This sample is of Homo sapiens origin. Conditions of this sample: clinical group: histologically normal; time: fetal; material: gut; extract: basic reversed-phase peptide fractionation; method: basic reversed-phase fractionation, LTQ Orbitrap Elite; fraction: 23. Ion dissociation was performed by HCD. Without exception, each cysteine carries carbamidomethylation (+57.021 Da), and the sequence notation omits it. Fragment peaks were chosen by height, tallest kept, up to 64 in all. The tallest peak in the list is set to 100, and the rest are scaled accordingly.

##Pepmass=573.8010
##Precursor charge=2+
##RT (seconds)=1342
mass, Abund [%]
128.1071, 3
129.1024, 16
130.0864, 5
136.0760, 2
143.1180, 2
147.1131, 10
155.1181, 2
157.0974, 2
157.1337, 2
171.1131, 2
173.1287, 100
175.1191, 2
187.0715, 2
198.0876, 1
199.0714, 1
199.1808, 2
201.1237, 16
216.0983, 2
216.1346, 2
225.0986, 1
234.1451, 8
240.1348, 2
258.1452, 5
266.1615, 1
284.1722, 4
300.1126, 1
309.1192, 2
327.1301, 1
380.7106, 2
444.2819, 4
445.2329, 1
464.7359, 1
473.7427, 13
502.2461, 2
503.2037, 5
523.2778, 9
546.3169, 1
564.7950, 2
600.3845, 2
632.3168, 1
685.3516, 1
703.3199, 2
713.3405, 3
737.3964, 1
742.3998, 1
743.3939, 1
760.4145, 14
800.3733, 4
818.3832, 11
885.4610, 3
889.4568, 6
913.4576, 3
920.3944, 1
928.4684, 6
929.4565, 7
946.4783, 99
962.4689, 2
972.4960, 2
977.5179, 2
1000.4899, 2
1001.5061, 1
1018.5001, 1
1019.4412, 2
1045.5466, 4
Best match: TVGECRPLSK
ID confidence: 99%
Other contenders: -
Modifications: only the fixed ones
Ion assignments:
| m/z | ion |
|---|---|
| 129.1024 | y1-H2O |
| 130.0864 | y1-NH3 |
| 147.1131 | y1 |
| 157.0974 | int. VG |
| 173.1287 | a2 |
| 187.0715 | int. GE |
| 201.1237 | b2 |
| 216.1346 | y2-H2O |
| 234.1451 | y2 |
| 240.1348 | b3-H2O |
| 258.1452 | b3 |
| 380.7106 | y6++ |
| 444.2819 | y4 |
| 445.2329 | y7++ |
| 464.7359 | y8-H2O++ |
| 473.7427 | y8++ |
| 503.2037 | int. GECR |
| 523.2778 | y9++ |
| 564.7950 | precursor-H2O++ |
| 600.3845 | y5 |
| 703.3199 | b6 |
| 742.3998 | y6-H2O |
| 743.3939 | y6-NH3 |
| 760.4145 | y6 |
| 800.3733 | b7 |
| 885.4610 | a8 |
| 889.4568 | y7 |
| 913.4576 | b8 |
| 928.4684 | y8-H2O |
| 929.4565 | y8-NH3 |
| 946.4783 | y8 |
| 972.4960 | a9 |
| 1000.4899 | b9 |
| 1045.5466 | y9 |